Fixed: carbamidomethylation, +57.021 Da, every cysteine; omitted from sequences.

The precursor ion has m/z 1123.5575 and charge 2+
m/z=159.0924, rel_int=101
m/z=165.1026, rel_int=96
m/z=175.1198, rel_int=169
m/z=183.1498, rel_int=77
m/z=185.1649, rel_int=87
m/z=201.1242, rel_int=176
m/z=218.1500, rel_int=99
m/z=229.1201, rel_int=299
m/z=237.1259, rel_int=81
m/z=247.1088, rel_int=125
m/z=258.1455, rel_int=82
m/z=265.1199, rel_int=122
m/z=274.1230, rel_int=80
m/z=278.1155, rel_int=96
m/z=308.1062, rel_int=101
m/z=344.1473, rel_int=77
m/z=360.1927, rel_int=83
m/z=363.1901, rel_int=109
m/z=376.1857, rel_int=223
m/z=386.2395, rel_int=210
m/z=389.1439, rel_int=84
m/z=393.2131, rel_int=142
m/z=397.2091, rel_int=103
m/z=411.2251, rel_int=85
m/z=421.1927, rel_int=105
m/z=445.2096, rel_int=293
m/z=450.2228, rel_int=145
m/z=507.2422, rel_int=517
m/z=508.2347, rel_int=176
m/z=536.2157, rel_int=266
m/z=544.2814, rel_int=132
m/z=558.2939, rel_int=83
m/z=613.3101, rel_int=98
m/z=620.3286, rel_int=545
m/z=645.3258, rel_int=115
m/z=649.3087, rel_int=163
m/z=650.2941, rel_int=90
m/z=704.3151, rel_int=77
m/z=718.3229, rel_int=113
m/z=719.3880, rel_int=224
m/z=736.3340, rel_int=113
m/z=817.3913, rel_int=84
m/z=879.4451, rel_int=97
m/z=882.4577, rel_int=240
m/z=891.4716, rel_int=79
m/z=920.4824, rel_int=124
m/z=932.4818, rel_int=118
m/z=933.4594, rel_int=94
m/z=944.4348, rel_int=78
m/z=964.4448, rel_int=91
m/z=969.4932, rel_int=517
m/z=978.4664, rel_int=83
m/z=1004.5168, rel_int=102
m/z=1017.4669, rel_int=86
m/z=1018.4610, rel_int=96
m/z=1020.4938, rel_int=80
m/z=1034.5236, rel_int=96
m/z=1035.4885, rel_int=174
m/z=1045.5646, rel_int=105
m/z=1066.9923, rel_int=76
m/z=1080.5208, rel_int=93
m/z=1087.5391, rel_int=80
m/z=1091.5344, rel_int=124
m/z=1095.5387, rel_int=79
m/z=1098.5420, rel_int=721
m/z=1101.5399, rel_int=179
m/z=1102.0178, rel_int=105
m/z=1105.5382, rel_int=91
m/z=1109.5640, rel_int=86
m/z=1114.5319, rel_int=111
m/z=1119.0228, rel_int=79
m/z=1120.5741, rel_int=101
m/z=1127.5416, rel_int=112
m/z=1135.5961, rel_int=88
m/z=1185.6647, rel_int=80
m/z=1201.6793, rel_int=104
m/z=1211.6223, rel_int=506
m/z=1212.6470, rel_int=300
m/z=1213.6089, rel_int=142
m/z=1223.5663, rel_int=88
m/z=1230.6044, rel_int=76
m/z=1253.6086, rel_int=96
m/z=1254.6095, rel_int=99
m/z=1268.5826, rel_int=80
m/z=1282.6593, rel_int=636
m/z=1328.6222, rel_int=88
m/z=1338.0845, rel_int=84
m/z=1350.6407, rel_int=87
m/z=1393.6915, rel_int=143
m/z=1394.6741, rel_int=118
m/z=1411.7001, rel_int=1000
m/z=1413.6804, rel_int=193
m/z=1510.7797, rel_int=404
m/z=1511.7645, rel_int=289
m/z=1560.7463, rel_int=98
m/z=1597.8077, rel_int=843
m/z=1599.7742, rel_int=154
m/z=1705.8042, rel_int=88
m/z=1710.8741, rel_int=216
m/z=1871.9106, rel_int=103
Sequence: DLFCLSVEAIESYVLGSSEK
Estimated probability: 99%
Modifications: only the fixed ones
Calculated monoisotopic mass: 2245.0824 Da
Error: +8.0 ppm
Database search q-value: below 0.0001
Stretches of unproven order: D1-L2, S18-K20
Marked peaks: 201.12 a2; 229.12 b2; 258.15 y2-18; 274.12 int. CL; 308.11 int. FC; 363.19 y3; 376.19 b3; 421.19 int. LFC; 450.22 y4; 507.24 y5; 536.22 b4; 620.33 y6; 649.31 b5; 718.32 b6-18; 719.39 y7; 736.33 b6; 817.39 b7-18; 882.46 y8; 964.44 b8; 969.49 y9; 1017.47 b9-18; 1035.49 b9; 1080.52 y10-18; 1098.54 y10; 1114.53 p-18^2; 1211.62 y11; 1282.66 y12; 1393.69 y13-18; 1394.67 y13-17; 1411.70 y13; 1510.78 y14; 1597.81 y15; 1710.87 y16

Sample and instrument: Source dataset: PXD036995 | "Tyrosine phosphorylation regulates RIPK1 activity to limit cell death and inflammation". Sample species: Homo sapiens. Conditions of this sample: strain: HEK293T; material: cells; genotype: overexpression of Flag-tagged human RIPK1; treatment: anti-Flag pull-down of Flag-RIPK1; extract: anti-Flag immunoprecipitate, in-gel tryptic digest. Enzymatic digestion was performed using trypsin. The fragmentation method was HCD, and the measurements were made on Orbitrap Fusion.